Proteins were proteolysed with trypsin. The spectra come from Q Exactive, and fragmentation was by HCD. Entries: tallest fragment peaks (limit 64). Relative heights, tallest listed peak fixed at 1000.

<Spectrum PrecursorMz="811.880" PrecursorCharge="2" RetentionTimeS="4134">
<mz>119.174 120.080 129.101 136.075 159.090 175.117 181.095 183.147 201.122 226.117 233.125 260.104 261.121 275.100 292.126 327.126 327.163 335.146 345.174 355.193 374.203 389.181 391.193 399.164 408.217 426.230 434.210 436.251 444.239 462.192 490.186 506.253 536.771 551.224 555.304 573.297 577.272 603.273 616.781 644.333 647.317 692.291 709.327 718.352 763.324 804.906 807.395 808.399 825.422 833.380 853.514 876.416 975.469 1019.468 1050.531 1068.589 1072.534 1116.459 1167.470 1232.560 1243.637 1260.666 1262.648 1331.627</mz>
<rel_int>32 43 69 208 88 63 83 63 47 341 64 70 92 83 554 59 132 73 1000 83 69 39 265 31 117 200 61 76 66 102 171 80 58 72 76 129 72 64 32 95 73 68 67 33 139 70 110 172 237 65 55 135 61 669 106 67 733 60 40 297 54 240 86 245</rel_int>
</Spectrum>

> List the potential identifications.
YQVC(+57.02)PVLADIEC(+57.02)R
Estimated confidence: confident

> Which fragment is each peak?
* 175.117 = y1
* 335.146 = y2
* 577.272 = y4
* 692.291 = y5
* 763.324 = y6
* 876.416 = y7
* 1072.534 = y9
* 536.771 = y9++
* 1232.560 = y10
* 616.781 = y10++
* 1331.627 = y11
* 292.126 = b2
* 391.193 = b3
* 551.224 = b4
* 275.100 = b2-NH3
* 136.075 = Y immonium

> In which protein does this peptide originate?
Mucin-5B (MUC5B, Q9HC84), residues 1369 to 1381.

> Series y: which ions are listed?
y1, y2, y4, y5, y6, y7, y9, y10 and y11.

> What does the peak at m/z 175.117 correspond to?
m/z 175.117 = y1; the last residue (R), charge 1+.